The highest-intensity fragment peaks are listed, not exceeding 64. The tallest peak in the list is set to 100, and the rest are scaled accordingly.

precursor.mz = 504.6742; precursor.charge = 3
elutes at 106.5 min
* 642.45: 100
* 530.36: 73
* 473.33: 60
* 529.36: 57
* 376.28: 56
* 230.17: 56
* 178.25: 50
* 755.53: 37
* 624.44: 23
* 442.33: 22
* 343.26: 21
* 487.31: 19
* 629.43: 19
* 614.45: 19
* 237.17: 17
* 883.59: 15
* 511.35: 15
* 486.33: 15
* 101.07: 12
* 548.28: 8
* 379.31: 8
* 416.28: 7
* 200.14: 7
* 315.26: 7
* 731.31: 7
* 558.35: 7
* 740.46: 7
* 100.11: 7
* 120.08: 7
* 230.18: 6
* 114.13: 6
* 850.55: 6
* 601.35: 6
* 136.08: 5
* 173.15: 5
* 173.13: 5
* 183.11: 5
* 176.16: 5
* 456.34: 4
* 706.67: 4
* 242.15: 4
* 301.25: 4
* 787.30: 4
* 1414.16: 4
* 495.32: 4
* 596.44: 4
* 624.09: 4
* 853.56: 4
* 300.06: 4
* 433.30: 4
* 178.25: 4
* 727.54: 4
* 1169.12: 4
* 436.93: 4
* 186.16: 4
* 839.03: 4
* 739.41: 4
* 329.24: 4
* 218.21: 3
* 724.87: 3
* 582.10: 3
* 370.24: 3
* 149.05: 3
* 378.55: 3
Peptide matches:
  [TMT6plex]-LVSLIQVGPK[TMT6plex] (prob. 0.99)
Chemical formula: C65[13C]8H128N14[15N]2O17; Monoisotopic mass: 1510.9852 Da; Error: +10.3 ppm; Share of listed intensity explained: 69%; Bonds covered: 9 of 9; Source protein: DNA topoisomerase (ATP-hydrolyzing) (Dhaf_2677, B8FW91); Position in protein: 752-761; Measured neutral mass: 1511.001 Da; Order not fixed by the main ion series: none
Peak assignments:
* 642.45: 100 <b4+>
* 530.36: 73 <y3+>
* 473.33: 60 <y2+>
* 529.36: 57 <b3+>
* 376.28: 56 <y1+>
* 230.17: 56 <tag ion>
* 178.25: 50 <?>
* 755.53: 37 <b5+>
* 624.44: 23 <b4-H2O+>
* 442.33: 22 <b2+>
* 343.26: 21 <b1+>
* 487.31: 19 <?>
* 629.43: 19 <y4+>
* 614.45: 19 <a4+>
* 237.17: 17 <y2++>
* 883.59: 15 <b6+>
* 511.35: 15 <b3-H2O+>
* 486.33: 15 <?>
* 101.07: 12 <immonium Q>
* 548.28: 8 <?>
* 379.31: 8 <?>
* 416.28: 7 <?>
* 200.14: 7 <?>
* 315.26: 7 <a1+>
* 731.31: 7 <?>
* 558.35: 7 <?>
* 740.46: 7 <y5-NH3+>
* 100.11: 7 <?>
* 120.08: 7 <?>
* 230.18: 6 <?>
* 114.13: 6 <?>
* 850.55: 6 <?>
* 601.35: 6 <?>
* 136.08: 5 <?>
* 173.15: 5 <?>
* 173.13: 5 <?>
* 183.11: 5 <?>
* 176.16: 5 <?>
* 456.34: 4 <?>
* 706.67: 4 <?>
* 242.15: 4 <int IQ>
* 301.25: 4 <?>
* 787.30: 4 <?>
* 1414.16: 4 <?>
* 495.32: 4 <?>
* 596.44: 4 <?>
* 624.09: 4 <?>
* 853.56: 4 <?>
* 300.06: 4 <?>
* 433.30: 4 <?>
* 178.25: 4 <?>
* 727.54: 4 <a5+>
* 1169.12: 4 <?>
* 436.93: 4 <?>
* 186.16: 4 <?>
* 839.03: 4 <?>
* 739.41: 4 <?>
* 329.24: 4 <?>
* 218.21: 3 <?>
* 724.87: 3 <?>
* 582.10: 3 <?>
* 370.24: 3 <?>
* 149.05: 3 <?>
* 378.55: 3 <?>

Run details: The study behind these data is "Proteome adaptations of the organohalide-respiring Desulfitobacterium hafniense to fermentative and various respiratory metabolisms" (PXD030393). Sample species: Desulfitobacterium hafniense DCB-2. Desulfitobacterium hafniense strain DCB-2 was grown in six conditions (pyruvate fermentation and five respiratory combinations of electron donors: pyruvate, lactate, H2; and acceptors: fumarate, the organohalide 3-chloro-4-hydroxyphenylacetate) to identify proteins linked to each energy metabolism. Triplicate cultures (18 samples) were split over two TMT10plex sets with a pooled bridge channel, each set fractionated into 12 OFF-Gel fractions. Experimental condition: strain: DCB-2; material: cells; extract: OFF-Gel peptide fraction; fraction: 12. Digestion: trypsin. Fragmentation was carried out by HCD, with Orbitrap Fusion Lumos as the instrument.